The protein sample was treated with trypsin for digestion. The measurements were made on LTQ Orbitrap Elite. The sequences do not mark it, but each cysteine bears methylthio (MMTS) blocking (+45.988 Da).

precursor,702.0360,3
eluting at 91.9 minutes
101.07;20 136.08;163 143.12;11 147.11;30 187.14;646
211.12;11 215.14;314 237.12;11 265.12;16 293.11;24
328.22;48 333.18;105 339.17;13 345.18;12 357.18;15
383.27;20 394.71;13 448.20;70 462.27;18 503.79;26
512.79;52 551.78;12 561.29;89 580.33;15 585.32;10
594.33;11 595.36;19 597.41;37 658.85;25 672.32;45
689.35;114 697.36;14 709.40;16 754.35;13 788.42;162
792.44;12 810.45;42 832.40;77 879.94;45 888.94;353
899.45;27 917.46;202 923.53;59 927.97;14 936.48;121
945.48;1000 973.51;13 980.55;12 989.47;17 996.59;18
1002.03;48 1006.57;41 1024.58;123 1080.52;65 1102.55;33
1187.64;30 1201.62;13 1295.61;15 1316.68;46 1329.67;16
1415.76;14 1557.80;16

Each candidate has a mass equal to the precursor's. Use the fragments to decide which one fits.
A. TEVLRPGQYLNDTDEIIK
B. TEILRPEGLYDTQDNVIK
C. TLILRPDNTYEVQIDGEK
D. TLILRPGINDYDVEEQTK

It's C: TLILRPDNTYEVQIDGEK. Per candidate, the matched b and y ions number 3 for A, 2 for B, 28 for C and 9 for D.

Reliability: confident, 99%
Matched peaks: y1 = 147.11, y3 = 333.18, y4 = 448.20, y5 = 561.29, y6 = 689.35, y6(2+) = 345.18, y7 = 788.42, y7(2+) = 394.71, y8 = 917.46, y9 = 1080.52, y11 = 1295.61, y13(2+) = 754.35, y14(2+) = 832.40, y15(2+) = 888.94, y16(2+) = 945.48, y17(2+) = 1002.03, b2 = 215.14, b3 = 328.22, b5 = 597.41, b8 = 923.53, b8(2+) = 462.27, b9 = 1024.58, b9(2+) = 512.79, b10 = 1187.64, b10(2+) = 594.33, b11 = 1316.68, b11(2+) = 658.85, b12 = 1415.76, y6-17 = 672.32, y8-18 = 899.45, y15-18(2+) = 879.94, y16-18(2+) = 936.48, b9-18 = 1006.57, b9-18(2+) = 503.79, b10-18(2+) = 585.32, a2 = 187.14, a9 = 996.59, internal TY-28 = 237.12, internal TY = 265.12, internal YE = 293.11, internal EVQ-18 = 339.17, internal EVQ = 357.18, imm(Q) = 101.07, imm(Y) = 136.08